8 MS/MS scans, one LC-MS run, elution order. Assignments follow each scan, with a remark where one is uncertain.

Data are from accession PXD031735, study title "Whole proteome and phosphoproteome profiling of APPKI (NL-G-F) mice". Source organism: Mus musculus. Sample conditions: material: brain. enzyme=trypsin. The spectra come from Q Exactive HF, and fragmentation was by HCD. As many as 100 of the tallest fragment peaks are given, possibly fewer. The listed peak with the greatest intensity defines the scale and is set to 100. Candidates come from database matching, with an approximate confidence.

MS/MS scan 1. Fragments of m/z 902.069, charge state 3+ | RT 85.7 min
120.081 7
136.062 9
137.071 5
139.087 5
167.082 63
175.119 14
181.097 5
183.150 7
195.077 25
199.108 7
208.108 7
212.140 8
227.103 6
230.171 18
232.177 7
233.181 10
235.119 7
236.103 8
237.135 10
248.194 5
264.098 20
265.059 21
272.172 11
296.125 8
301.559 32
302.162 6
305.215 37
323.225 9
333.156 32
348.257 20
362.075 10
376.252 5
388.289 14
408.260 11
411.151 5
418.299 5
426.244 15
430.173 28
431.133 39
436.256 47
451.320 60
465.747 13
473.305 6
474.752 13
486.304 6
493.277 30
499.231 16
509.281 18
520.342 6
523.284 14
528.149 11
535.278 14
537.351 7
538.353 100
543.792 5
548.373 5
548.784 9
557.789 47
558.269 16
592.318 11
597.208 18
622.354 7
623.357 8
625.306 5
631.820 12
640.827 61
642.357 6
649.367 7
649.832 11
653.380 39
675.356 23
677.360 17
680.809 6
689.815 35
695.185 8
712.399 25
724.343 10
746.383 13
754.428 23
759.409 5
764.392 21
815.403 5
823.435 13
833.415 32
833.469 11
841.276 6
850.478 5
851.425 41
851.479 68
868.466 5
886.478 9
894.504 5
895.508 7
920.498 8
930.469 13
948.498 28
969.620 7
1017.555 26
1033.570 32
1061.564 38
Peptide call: [TMTpro]-MGPSSSPIPS[Phospho]PS[Phospho]PS[Phospho]PTDSK[TMTpro]
Est. probability: 0.95
Other candidates: none
Annotation: 538.35 [y_2], 851.48 [y_5], 451.32 [y_1], 436.26 [b_1], 851.43 [b_6], 653.38 [y_3], 1061.56 [b_8], 305.22 [tag ion], 833.42 [b_6-H2O], 1033.57 [a_8], 493.28 [b_2], 1017.56 [y_7-H3PO4], 754.43 [y_4], 764.39 [b_5], 509.28 [y_7-H3PO4++], 677.36 [b_4], 558.27 [y_7++], 426.24 [y_5++], 746.38 [b_5-H2O], 930.47 [b_7-H2O], 823.44 [a_6], 408.26 [a_1], 833.47 [y_5-H2O], 920.50 [y_6-H3PO4], 649.37 [a_4], 520.34 [y_2-H2O]

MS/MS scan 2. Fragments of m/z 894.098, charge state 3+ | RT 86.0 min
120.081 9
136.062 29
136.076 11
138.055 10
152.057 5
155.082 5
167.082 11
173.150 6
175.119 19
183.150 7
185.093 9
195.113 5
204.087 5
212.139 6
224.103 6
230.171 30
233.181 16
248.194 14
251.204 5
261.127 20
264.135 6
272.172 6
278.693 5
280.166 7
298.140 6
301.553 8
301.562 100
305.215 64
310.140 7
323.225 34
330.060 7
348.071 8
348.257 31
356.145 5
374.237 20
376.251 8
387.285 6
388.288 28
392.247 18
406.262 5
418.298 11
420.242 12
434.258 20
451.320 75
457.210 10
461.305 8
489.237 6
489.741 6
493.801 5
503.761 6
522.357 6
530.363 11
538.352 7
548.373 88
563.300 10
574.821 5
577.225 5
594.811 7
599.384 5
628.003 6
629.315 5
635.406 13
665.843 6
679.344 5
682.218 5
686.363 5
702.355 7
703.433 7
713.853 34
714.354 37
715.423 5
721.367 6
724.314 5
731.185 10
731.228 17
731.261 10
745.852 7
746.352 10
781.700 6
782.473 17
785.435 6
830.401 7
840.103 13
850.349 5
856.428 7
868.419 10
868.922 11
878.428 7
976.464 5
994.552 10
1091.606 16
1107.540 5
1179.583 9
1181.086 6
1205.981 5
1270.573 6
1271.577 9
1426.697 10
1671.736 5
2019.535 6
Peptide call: [+304.2071]-EEC[+58.0055]PRPM[+15.9949]SIS[+79.9663]PPDFSPK[+304.2071] with an M+1 precursor
Est. probability: 0.70
Other candidates: [+304.2071]-EEC[+58.0055]PRPM[+15.9949]S[+79.9663]ISPPDFSPK[+304.2071] with an M+1 precursor (0.20)
The peaks do not settle the modification site.
Annotation (best match): 548.37 [y_2], 451.32 [y_1], 305.22 [tag ion], 434.26 [b_1], 782.47 [y_4], 1091.61 [y_7], 635.41 [y_3], 530.36 [y_2-H2O], 746.35 [b_10-H3PO4++ 13C], 563.30 [b_2], 457.21 [int. PPDF], 994.55 [y_6], 120.08 [Imm-F], 310.14 [int. PPD], 745.85 [b_10-H3PO4++], 489.74 [b_5++ 13C], 489.24 [b_5++], 724.31 [b_3], 406.26 [a_1]

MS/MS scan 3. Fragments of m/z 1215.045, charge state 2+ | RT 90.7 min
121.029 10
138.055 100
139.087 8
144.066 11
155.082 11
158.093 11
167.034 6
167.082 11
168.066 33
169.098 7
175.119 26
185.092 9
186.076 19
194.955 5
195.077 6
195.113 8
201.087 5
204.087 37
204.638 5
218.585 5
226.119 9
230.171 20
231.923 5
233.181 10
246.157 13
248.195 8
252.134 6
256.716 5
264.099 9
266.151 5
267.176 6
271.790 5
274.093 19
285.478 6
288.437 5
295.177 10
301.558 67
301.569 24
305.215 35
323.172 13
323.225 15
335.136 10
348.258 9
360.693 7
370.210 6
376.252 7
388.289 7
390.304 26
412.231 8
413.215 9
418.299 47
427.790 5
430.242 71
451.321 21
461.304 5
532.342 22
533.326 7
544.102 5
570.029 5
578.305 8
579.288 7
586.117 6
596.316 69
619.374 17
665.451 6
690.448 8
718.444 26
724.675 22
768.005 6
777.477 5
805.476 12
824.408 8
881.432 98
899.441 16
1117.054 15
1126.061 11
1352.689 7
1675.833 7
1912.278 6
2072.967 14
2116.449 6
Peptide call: [TMTpro]-INSVSS[Phospho]QFSDGPMPS[Phospho]PSAR with an M+1 precursor
Est. probability: 0.65
Other candidates: [TMTpro]-INSVSSQFS[Phospho]DGPMPS[Phospho]PSAR with an M+1 precursor (0.20)
The peaks do not settle the modification site.
Annotation (best match): 881.43 [y_9-H3PO4], 430.24 [y_4], 596.32 [y_6-H3PO4], 418.30 [b_1], 305.22 [tag ion], 718.44 [b_4], 390.30 [a_1], 175.12 [y_1], 532.34 [b_2], 619.37 [b_3], 246.16 [y_2], 805.48 [b_5], 158.09 [y_1-NH3], 413.22 [y_4-NH3], 412.23 [y_4-H2O], 690.45 [a_4], 824.41 [y_8-H3PO4], 777.48 [a_5]

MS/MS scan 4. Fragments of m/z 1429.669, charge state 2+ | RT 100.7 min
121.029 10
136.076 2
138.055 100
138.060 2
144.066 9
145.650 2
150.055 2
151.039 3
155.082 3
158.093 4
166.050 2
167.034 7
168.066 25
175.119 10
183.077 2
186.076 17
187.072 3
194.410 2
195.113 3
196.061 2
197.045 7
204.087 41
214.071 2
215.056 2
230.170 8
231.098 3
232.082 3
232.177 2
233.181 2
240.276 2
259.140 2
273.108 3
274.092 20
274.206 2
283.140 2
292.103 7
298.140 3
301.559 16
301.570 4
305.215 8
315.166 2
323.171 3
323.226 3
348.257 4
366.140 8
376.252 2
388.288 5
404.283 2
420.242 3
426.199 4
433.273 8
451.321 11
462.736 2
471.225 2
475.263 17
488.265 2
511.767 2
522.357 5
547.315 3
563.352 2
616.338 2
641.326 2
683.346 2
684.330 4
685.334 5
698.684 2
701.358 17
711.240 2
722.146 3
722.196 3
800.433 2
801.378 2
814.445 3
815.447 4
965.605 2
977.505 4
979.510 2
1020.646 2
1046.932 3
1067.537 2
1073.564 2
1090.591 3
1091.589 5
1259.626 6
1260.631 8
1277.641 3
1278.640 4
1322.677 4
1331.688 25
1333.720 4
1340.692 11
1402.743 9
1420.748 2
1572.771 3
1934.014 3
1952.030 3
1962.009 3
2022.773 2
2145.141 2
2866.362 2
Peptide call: [TMTpro]-QNS[Phospho]ATERADS[Phospho]IEIYIPEAQTR with an M+2 precursor
Est. probability: 0.70
Other candidates: [TMTpro]-QNSAT[Phospho]ERADS[Phospho]IEIYIPEAQTR with an M+2 precursor (0.15)
The peaks do not settle the modification site.
Annotation (best match): 475.26 [y_4], 701.36 [y_6], 175.12 [y_1], 305.22 [tag ion], 1260.63 [b_9-H3PO4 13C], 433.27 [b_1], 1259.63 [b_9-H3PO4], 1091.59 [y_9 13C], 685.33 [y_6-NH3 13C], 977.51 [y_8], 158.09 [y_1-NH3], 684.33 [y_6-NH3], 815.45 [y_7 13C], 1090.59 [y_9], 547.32 [b_2], 814.45 [y_7], 616.34 [b_3-H3PO4], 136.08 [Imm-Y], 1073.56 [b_7-H3PO4], 683.35 [y_6-H2O], 259.14 [y_2-NH3]

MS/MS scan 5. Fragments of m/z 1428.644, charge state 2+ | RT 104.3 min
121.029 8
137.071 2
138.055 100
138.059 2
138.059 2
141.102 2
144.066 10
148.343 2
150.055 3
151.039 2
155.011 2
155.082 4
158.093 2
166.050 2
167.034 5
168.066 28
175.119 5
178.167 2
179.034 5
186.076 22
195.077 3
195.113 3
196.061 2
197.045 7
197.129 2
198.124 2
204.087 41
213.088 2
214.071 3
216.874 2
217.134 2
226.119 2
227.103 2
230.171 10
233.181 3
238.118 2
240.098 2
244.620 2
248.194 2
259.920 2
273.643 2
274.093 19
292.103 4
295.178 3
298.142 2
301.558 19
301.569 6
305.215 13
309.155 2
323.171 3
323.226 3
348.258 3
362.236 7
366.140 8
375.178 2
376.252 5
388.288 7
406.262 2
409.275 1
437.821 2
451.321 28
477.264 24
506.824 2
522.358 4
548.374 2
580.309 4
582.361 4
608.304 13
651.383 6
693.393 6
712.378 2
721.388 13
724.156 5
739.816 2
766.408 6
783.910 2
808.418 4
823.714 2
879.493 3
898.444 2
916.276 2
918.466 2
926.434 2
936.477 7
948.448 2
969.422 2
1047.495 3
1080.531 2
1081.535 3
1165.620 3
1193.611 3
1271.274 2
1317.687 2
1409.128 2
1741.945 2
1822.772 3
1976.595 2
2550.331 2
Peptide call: [TMTpro]-GDMISQSGLS[Phospho]NSTESLDS[Phospho]MK[TMTpro] with an M+1 precursor
Est. probability: 0.35
Other candidates: [TMTpro]-GDMISQSGLSNSTES[Phospho]LDS[Phospho]MK[TMTpro] with an M+1 precursor (0.25); [TMTpro]-GDMISQSGLSNS[Phospho]TESLDS[Phospho]MK[TMTpro] with an M+1 precursor (0.20); [TMTpro]-GDMISQSGLSNST[Phospho]ESLDS[Phospho]MK[TMTpro] with an M+1 precursor (0.20)
The peaks do not settle the modification site.
Annotation (best match): 451.32 [y_1], 477.26 [b_2], 305.22 [tag ion], 608.30 [b_3], 721.39 [b_4], 362.24 [b_1], 936.48 [b_6], 651.38 [y_3-H3PO4], 693.39 [a_4], 766.41 [y_4-H3PO4], 582.36 [y_2], 580.31 [a_3], 808.42 [b_5], 1193.61 [b_9], 879.49 [y_5-H3PO4], 1081.54 [b_8 13C], 1165.62 [a_9], 1080.53 [b_8], 918.47 [b_6-H2O]

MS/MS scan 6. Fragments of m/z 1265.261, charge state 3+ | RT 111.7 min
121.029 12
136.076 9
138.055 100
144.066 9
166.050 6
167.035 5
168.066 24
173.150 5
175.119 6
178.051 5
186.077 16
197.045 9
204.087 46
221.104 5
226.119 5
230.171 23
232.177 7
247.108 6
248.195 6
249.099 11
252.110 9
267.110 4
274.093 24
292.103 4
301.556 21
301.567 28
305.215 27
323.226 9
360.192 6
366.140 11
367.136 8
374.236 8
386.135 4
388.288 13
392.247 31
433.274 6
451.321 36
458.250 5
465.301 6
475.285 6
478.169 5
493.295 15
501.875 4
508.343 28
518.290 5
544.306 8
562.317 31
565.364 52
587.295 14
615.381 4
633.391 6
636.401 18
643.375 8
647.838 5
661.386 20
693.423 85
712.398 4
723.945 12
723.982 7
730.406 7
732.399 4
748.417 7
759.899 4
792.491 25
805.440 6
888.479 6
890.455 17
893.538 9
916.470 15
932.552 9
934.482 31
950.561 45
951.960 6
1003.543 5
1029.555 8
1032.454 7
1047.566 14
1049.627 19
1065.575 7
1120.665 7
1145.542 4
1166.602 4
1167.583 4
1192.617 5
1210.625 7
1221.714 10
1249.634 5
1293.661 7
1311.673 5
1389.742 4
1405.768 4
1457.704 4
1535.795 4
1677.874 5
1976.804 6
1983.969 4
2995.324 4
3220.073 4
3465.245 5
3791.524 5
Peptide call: [TMTpro]-STS[Phospho]VSGEIYTLEHNDGSQS[Phospho]DTAVGTVGAGGK[TMTpro] with an M+1 precursor
Est. probability: 0.45
Other candidates: [TMTpro]-STSVS[Phospho]GEIYTLEHNDGSQS[Phospho]DTAVGTVGAGGK[TMTpro] with an M+1 precursor (0.20); [TMTpro]-STS[Phospho]VSGEIYTLEHNDGS[Phospho]QSDTAVGTVGAGGK[TMTpro] with an M+1 precursor (0.15); [TMTpro]-STSVS[Phospho]GEIYTLEHNDGS[Phospho]QSDTAVGTVGAGGK[TMTpro] with an M+1 precursor (0.05)
The peaks do not settle the modification site.
Annotation (best match): 693.42 [y_5], 565.36 [y_3], 950.56 [y_8], 451.32 [y_1], 392.25 [b_1], 562.32 [b_3-H3PO4], 934.48 [b_7-H3PO4], 508.34 [y_2], 305.22 [tag ion], 792.49 [y_6], 661.39 [b_4-H3PO4], 1049.63 [y_9], 636.40 [y_4], 493.30 [b_2], 1047.57 [b_8-H3PO4], 249.10 [int. EH-H2O], 1221.71 [y_11], 136.08 [Imm-Y], 932.55 [y_8-H2O], 893.54 [y_7], 252.11 [int. HN], 367.14 [int. HND], 1120.67 [y_10], 1032.45 [b_7], 1210.63 [b_9-H3PO4], 748.42 [b_5-H3PO4], 475.29 [b_2-H2O], 465.30 [a_2], 805.44 [b_6-H3PO4], 1311.67 [b_10-H3PO4], 1677.87 [y_16-H3PO4], 267.11 [int. EH], 1145.54 [b_8], 1405.77 [y_13-H3PO4]

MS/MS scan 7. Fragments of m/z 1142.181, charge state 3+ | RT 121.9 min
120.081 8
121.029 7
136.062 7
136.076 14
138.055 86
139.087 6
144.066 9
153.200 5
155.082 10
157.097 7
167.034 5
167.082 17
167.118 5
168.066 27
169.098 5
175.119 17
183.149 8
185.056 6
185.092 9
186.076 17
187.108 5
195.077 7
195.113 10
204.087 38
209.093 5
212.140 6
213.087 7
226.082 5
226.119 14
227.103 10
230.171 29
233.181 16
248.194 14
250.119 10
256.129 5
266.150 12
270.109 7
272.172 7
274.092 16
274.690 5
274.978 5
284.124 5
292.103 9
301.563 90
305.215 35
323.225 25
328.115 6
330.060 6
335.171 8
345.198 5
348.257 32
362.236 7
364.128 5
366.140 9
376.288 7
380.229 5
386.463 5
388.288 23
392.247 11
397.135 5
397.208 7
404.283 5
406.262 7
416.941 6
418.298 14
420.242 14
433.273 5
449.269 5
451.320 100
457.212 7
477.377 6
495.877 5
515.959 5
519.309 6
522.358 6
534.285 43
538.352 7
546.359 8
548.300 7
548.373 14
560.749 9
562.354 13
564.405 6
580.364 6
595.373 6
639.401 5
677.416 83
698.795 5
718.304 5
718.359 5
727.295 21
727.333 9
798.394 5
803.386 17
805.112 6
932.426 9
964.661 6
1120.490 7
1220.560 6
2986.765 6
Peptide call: [TMTpro]-GGDPGDEMGVLEVES[Phospho]PVS[Phospho]PDDSLPEK[TMTpro] with an M+1 precursor
Est. probability: 0.60
Other candidates: [TMTpro]-GGDPGDEMGVLEVESPVS[Phospho]PDDS[Phospho]LPEK[TMTpro] with an M+1 precursor (0.15); [TMTpro]-GGDPGDEMGVLEVES[Phospho]PVSPDDS[Phospho]LPEK[TMTpro] with an M+1 precursor (0.10)
The peaks do not settle the modification site.
Annotation (best match): 451.32 [y_1], 677.42 [y_3], 534.29 [b_3], 305.22 [tag ion], 803.39 [b_6], 562.35 [y_2-H2O], 932.43 [b_7], 362.24 [b_1], 1120.49 [b_9], 270.11 [int. GDP], 580.36 [y_2], 328.12 [int. PDD], 364.13 [int. S[Phospho]PV]

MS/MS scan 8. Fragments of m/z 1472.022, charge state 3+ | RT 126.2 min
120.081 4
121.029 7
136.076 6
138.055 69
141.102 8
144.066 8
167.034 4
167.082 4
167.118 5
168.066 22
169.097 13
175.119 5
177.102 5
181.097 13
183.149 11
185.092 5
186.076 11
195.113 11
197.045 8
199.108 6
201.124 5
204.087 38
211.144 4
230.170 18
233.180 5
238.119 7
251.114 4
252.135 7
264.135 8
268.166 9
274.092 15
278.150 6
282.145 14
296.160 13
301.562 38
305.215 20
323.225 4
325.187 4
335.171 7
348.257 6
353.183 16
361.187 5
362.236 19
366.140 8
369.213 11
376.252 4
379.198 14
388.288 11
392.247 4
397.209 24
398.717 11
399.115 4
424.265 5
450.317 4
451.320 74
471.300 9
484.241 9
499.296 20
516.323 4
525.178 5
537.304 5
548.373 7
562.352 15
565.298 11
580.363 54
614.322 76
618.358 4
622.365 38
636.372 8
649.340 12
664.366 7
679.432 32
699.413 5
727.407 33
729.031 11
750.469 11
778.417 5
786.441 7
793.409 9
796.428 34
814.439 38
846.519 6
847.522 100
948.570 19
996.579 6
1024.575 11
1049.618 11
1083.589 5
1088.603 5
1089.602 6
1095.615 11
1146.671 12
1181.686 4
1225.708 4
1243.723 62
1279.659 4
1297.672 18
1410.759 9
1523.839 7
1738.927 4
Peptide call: [TMTpro]-GHDLSPLASDILTNTS[Phospho]GS[Phospho]MDEGDDYLPPTTPAVEK[TMTpro] with an M+2 precursor
Est. probability: 0.25
Other candidates: [TMTpro]-GHDLSPLASDILTNT[Phospho]S[Phospho]GSMDEGDDYLPPTTPAVEK[TMTpro] with an M+2 precursor (0.15); [TMTpro]-GHDLSPLASDILTNT[Phospho]SGS[Phospho]MDEGDDYLPPTTPAVEK[TMTpro] with an M+2 precursor (0.15); [TMTpro]-GHDLSPLASDILTNTS[Phospho]GSMDEGDDY[Phospho]LPPTTPAVEK[TMTpro] with an M+2 precursor (0.10)
The peaks do not settle the modification site.
Annotation (best match): 847.52 [y_5], 614.32 [b_3], 451.32 [y_1], 1243.72 [y_9], 580.36 [y_2], 814.44 [b_5], 622.37 [y_9++], 796.43 [b_5-H2O], 727.41 [b_4], 679.43 [y_3], 397.21 [int. PPTT], 499.30 [b_2], 305.22 [tag ion], 362.24 [b_1], 948.57 [y_6], 1297.67 [b_10], 562.35 [y_2-H2O], 181.10 [int. PT-H2O], 169.10 [int. PA], 296.16 [int. PPT], 649.34 [b_10++], 1146.67 [y_8], 183.15 [int. PL-CO], 1024.58 [b_7], 1049.62 [y_7], 398.72 [b_5-H2O++], 195.11 [int. PP], 1095.62 [b_8], 565.30 [int. PPTTPA], 750.47 [y_4], 369.21 [int. SPLA], 484.24 [int. PLASD], 1410.76 [b_11], 471.30 [a_2], 268.17 [int. PAV], 141.10 [int. PA-CO], 786.44 [a_5], 1523.84 [b_12], 278.15 [int. PPT-H2O], 996.58 [a_7], 199.11 [int. PT], 136.08 [Imm-Y], 185.09 [int. SP], 699.41 [a_4], 201.12 [int. LS], 167.12 [int. PP-CO], 424.27 [y_5++], 167.08 [int. SP-H2O], 1279.66 [b_10-H2O], 1738.93 [b_14], 211.14 [int. PL], 1225.71 [y_9-H2O]